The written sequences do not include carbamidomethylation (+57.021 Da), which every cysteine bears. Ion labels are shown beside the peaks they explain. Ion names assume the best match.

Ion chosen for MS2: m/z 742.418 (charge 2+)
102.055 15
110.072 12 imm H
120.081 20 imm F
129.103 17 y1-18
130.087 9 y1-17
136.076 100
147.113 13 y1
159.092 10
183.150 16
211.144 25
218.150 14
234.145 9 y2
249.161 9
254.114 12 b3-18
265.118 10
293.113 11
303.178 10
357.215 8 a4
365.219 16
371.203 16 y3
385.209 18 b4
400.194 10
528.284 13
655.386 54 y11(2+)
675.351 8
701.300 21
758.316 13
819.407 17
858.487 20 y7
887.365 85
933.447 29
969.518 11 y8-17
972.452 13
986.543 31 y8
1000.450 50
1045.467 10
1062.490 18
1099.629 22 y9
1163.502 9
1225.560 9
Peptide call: SSPLIQFNLLHSK (confidence 0.99)
Modifications: none | Calculated mass: 1482.8195 Da | Backbone bonds with an ion: 7 of 12 | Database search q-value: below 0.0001 | Source protein: AP-2 complex subunit alpha-2 (Ap2a2, P17427) | Protein's organism: Mus musculus | Measured neutral mass: 1482.821 Da | Order not fixed by the main ion series: P3-L4, F7-L10
Another precursor seems to contribute: RQDWDGELYENGSFYFAK [z=3] - y2 218.15, y3 365.22, b3 400.19, y4 528.28, y5 675.35, b5 701.30, y7 819.41, b7 887.37, y8 933.45, b8 1000.45, y9 1062.49, y10 1225.56

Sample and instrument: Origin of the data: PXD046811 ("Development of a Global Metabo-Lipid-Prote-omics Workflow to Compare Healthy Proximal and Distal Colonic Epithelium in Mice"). The origin of the sample is Mus musculus. Experimental condition: genotype: wild type; health: healthy. Digest: trypsin. Instrument = Q Exactive HF-X; fragmentation = HCD.